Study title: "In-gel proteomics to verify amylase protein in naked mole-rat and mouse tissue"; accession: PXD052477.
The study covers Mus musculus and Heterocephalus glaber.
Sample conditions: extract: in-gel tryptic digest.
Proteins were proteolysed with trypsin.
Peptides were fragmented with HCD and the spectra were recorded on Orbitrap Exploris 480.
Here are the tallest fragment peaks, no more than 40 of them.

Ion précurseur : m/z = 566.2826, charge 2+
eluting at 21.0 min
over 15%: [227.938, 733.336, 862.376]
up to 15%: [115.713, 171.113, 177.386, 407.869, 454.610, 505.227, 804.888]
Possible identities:
#1 VAVEEVDEGGK [0.90]
Modified residues: none
Elemental formula: C47H78N12O20
Theoretical neutral mass: 1130.5455 Da
Precursor error: +4.5 ppm
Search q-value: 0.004
Peak identities: 505.227 [y5] | 733.336 [y7] | 862.376 [y8] | 171.113 [b2]